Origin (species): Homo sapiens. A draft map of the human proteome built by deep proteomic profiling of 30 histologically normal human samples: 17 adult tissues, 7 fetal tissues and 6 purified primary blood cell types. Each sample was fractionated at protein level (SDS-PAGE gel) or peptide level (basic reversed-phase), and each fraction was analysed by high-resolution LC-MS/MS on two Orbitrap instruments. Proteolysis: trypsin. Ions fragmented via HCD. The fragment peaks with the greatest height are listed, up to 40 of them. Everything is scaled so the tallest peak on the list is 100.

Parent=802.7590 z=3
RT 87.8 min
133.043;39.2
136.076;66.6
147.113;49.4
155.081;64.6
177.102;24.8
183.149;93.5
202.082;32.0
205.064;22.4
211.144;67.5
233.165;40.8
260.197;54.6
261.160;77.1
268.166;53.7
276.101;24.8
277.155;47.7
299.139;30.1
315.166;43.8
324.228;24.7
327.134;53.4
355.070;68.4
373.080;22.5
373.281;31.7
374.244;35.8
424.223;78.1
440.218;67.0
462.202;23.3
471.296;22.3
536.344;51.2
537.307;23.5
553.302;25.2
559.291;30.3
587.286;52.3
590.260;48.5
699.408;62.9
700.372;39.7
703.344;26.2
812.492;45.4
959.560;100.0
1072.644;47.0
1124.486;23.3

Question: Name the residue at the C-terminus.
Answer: Lysine, symbol K.

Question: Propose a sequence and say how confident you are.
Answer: NSLM[Oxidation]GALC[Carbamidomethyl]GFGPLIFIYYIIK, probability 99%

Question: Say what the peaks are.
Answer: 147.113 (y1+ +K) | 260.197 (y2+ +I) | 373.281 (y3+ +I) | 536.344 (y4+ +Y) | 699.408 (y5+ +Y) | 812.492 (y6+ +I) | 959.560 (y7+ +F) | 1072.644 (y8+ +I) | 202.082 (b2+ +NS) | 315.166 (b3+ +L) | 462.202 (b4+ +M[Oxidation]) | 590.260 (b6+ +GA) | 703.344 (b7+ +L) | 1124.486 (b11+) | 268.166 (internal GPL) | 276.101 (internal M[Oxidation]GA) | 324.228 (internal PLI) | 374.244 (internal LIF) | 424.223 (internal FIY) | 440.218 (internal IYY) | 471.296 (internal PLIF) | 537.307 (internal IFIY) | 553.302 (internal IYYI) | 587.286 (internal FIYY) | 133.043 (imm C(cam)) | 136.076 (imm Y)

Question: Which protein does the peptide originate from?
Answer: NADH dehydrogenase [ubiquinone] 1 beta subcomplex subunit 4 (NDUFB4, O95168), residues 86 to 106.